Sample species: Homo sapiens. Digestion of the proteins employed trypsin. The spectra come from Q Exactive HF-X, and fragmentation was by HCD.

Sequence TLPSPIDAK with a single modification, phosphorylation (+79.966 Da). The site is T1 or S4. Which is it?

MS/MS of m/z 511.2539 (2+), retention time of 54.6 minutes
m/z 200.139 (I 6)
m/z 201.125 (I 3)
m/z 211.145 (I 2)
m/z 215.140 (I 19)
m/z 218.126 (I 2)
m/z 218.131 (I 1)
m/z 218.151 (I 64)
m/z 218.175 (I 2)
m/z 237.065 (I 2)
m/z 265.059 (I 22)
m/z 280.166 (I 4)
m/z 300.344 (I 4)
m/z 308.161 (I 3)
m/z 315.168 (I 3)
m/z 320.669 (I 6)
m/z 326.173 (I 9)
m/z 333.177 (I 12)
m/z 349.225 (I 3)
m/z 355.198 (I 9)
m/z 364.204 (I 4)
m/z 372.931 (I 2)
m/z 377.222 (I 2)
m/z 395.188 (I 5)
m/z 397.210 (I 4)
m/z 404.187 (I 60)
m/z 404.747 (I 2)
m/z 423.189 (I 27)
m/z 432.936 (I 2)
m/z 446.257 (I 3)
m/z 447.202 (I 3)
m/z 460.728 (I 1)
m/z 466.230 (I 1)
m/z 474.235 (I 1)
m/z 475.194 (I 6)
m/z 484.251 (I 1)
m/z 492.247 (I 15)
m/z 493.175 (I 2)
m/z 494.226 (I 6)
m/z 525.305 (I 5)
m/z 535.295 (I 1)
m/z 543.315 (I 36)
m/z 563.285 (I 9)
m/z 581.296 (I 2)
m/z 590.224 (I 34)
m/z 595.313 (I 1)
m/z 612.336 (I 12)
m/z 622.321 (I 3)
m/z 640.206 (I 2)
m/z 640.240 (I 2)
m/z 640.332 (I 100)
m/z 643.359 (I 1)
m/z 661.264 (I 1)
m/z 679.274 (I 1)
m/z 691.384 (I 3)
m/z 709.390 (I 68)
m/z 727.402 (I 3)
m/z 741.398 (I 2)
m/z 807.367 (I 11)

Ion evidence (b2 at 215.140, y7++ at 404.187 and y7 at 807.367) fits S4, not T1. Assigned site S4: TLPS[Phospho]PIDAK.

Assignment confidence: 99%
Fragment assignments:
218.15  y2
333.18  y3
446.26  y4
543.32  y5
807.37  y7
404.19  y7++
460.73  y8++
215.14  b2
200.14  y2-H2O
201.13  y2-NH3
315.17  y3-H2O
525.31  y5-H2O
612.34  y6-H3PO4
709.39  y7-H3PO4
355.20  y7-H3PO4++
211.15  internal-LP
237.07  internal-PS[Phospho]-CO
265.06  internal-PS[Phospho]
326.17  internal-PID
397.21  internal-PIDA
475.19  internal-LPS[Phospho]P
493.18  internal-S[Phospho]PID
590.22  internal-PS[Phospho]PID
661.26  internal-PS[Phospho]PIDA